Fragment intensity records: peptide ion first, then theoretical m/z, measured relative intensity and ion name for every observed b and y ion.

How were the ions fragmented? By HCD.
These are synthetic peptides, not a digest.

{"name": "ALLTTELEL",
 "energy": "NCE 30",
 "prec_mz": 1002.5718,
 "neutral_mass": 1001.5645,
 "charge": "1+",
 "x": [132.102,185.128,298.213,399.260,500.308,629.350,742.435,871.477],
 "int": [9,100,83,59,25,80,24,20],
 "ann": ["y1","b2","b3","b4","b5","b6","b7","b8"]}

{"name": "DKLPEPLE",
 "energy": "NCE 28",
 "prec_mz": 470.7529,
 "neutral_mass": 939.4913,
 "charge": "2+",
 "x": [148.060,244.129,261.145,292.158,340.684,357.213,358.197,397.226,454.266,487.240,583.309,680.361,697.377,793.445],
 "int": [74,22,19,7,52,32,76,6,18,4,100,21,13,30],
 "ann": ["y1","b2","y2","b5++","b6++","b3","y3","b7++","b4","y4","b5","b6","y6","b7"]}

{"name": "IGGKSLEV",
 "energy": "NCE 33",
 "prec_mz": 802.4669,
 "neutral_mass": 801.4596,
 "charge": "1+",
 "x": [171.113,228.134,247.129,356.229,443.261,556.345,575.340,632.361,685.388,689.383],
 "int": [10,7,5,54,100,46,12,13,45,16],
 "ann": ["b2","b3","y2","b4","b5","b6","y5","y6","b7","y7"]}

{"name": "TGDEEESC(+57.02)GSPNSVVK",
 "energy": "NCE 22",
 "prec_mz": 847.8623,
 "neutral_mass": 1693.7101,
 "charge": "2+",
 "x": [147.113,246.181,274.103,345.250,403.146,432.282,532.189,546.325,643.377,661.231,711.314,730.409,748.263,768.828,787.431,797.339,908.294,947.461,965.315,1034.494,1052.347,1163.536,1263.443,1292.579,1350.475,1421.621,1449.543,1548.612],
 "int": [27,37,16,10,23,12,33,2,95,42,13,26,17,8,71,7,21,55,10,100,42,63,6,34,6,5,17,21],
 "ann": ["y1","y2","b3","y3","b4","y4","b5","y5","y6","b6","y13++","y7","b7","y14++","y8","y15++","b8","y9","b9","y10","b10","y11","b12","y12","b13","y13","b14","b15"]}

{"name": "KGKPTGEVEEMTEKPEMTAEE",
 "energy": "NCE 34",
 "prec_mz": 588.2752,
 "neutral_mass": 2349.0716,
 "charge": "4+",
 "x": [148.060,186.124,277.103,314.219,348.140,349.695,399.229,463.751,512.319,528.272,590.957,593.792,634.638,644.316,668.320,698.383,708.837,772.885,797.452,885.933,926.494,951.453,1001.977,1037.495,1055.537,1186.577],
 "int": [100,3,9,8,2,3,7,9,1,17,3,7,1,3,2,5,4,3,4,5,4,4,3,2,5,2],
 "ann": ["y1","b2","y2","b3","y3","b7++","b8++","b9++","b5","b10++","b16+++","b11++","b17+++","b12++","b18+++","b7","b13++","b14++","b8","b16++","b9","b17++","b18++","b19++","b10","b11"]}

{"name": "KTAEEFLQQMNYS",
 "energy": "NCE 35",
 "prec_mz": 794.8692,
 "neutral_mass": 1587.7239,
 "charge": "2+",
 "x": [106.050,230.150,269.113,301.187,383.156,410.216,430.230,474.245,538.275,559.272,603.795,706.341,819.425,947.483,1075.542,1206.582,1320.625],
 "int": [9,16,86,14,16,10,19,17,17,34,9,93,100,61,47,11,13],
 "ann": ["y1","b2","y2","b3","y3","b7++","b4","b8++","b9++","b5","b10++","b6","b7","b8","b9","b10","b11"]}